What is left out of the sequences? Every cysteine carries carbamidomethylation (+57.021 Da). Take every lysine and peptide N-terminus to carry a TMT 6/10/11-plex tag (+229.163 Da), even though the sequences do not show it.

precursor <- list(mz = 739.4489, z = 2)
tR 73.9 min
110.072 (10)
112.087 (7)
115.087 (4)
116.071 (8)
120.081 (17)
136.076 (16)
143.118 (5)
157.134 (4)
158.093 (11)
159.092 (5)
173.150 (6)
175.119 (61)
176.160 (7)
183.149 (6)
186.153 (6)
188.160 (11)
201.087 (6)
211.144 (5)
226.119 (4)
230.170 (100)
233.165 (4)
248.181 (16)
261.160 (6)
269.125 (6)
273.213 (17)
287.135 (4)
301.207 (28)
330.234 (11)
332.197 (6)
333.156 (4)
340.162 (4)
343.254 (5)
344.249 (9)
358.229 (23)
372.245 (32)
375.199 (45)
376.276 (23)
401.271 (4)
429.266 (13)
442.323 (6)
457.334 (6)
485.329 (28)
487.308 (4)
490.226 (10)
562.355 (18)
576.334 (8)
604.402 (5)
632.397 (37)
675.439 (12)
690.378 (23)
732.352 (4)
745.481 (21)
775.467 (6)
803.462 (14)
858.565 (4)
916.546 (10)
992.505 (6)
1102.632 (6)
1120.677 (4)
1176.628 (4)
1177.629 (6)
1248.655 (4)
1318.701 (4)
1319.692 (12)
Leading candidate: QAFNILWK, 0.99
Theoretical neutral mass: 1476.8859 Da | Precursor mass error: -1.8 ppm | Share of listed intensity explained: 36% | Bond coverage: 7 of 7 | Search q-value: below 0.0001 | Source protein: Asparaginase (Synpcc7942_0166, Q31RX1) | Position in protein: 96-103 | Protein's organism: Synechococcus elongatus | Order taken from the database: none
Peak labels:
110.072 (10) [unknown]
112.087 (7) [unknown]
115.087 (4) [unknown]
116.071 (8) [unknown]
120.081 (17) [Imm-F]
136.076 (16) [unknown]
143.118 (5) [unknown]
157.134 (4) [unknown]
158.093 (11) [unknown]
159.092 (5) [Imm-W]
173.150 (6) [unknown]
175.119 (61) [unknown]
176.160 (7) [unknown]
183.149 (6) [unknown]
186.153 (6) [unknown]
188.160 (11) [unknown]
201.087 (6) [unknown]
211.144 (5) [unknown]
226.119 (4) [unknown]
230.170 (100) [tag ion]
233.165 (4) [unknown]
248.181 (16) [unknown]
261.160 (6) [unknown]
269.125 (6) [unknown]
273.213 (17) [unknown]
287.135 (4) [unknown]
301.207 (28) [unknown]
330.234 (11) [a1]
332.197 (6) [unknown]
333.156 (4) [internal-AFN]
340.162 (4) [unknown]
343.254 (5) [unknown]
344.249 (9) [unknown]
358.229 (23) [b1]
372.245 (32) [unknown]
375.199 (45) [unknown]
376.276 (23) [y1]
401.271 (4) [a2]
429.266 (13) [b2]
442.323 (6) [unknown]
457.334 (6) [unknown]
485.329 (28) [unknown]
487.308 (4) [unknown]
490.226 (10) [unknown]
562.355 (18) [y2]
576.334 (8) [b3]
604.402 (5) [unknown]
632.397 (37) [unknown]
675.439 (12) [y3]
690.378 (23) [b4]
732.352 (4) [unknown]
745.481 (21) [unknown]
775.467 (6) [a5]
803.462 (14) [b5]
858.565 (4) [unknown]
916.546 (10) [b6]
992.505 (6) [unknown]
1102.632 (6) [b7]
1120.677 (4) [y7]
1176.628 (4) [unknown]
1177.629 (6) [unknown]
1248.655 (4) [unknown]
1318.701 (4) [unknown]
1319.692 (12) [unknown]
Another precursor seems to contribute: AALFIIEDAER, 2+, precursor 738.92. Ions: y1 175.119, b2 372.245, y3 375.199, b3 485.329, y4 490.226, b4 632.397, y6 732.352, b5 745.481, b6 858.565, y8 992.505, y10 1176.628

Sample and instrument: This sample is of Synechococcus elongatus PCC 7942 = FACHB-805 origin. Protein pellets digested with trypsin in ammonium bicarbonate/trifluoroethanol after TCEP/iodoacetamide; C18 StageTip cleanup; TMT labelling, pooled, SepPak cleanup; nanoLC C18 125 min gradient; Q Exactive HF-X, top-10 HCD. Protein digestion was performed with trypsin.